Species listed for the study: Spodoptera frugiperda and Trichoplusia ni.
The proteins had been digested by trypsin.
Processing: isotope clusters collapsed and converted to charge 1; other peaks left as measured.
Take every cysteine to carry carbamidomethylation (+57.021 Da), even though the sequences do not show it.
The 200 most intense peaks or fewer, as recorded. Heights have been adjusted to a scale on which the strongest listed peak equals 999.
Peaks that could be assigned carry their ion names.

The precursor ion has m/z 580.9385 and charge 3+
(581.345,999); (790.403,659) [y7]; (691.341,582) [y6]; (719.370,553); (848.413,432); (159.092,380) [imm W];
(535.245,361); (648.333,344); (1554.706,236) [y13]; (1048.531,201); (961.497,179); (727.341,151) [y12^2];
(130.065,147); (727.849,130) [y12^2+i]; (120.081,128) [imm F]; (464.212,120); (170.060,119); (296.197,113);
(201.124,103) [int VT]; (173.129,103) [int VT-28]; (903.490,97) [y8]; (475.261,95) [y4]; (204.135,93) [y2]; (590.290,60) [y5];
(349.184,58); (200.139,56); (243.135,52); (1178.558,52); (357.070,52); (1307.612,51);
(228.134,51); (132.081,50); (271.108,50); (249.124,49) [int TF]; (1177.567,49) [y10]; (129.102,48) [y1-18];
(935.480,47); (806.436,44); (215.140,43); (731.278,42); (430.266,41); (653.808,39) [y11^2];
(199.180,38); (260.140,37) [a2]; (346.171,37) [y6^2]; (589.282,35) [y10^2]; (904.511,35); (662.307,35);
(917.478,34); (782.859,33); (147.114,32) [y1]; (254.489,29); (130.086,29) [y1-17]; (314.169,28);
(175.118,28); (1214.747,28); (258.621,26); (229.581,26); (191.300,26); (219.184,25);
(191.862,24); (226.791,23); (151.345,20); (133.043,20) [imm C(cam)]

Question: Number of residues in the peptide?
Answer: Length: 14 residues.

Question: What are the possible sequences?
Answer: WTFENCIVTDRDGK - near certain, 99%

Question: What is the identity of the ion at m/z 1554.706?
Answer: The peak at m/z 1554.706 is the ion y13, which here means the last 13 residues (TFENCIVTDRDGK), charge 1+.

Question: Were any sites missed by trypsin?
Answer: The enzyme failed to cut after R11, giving a count of 1.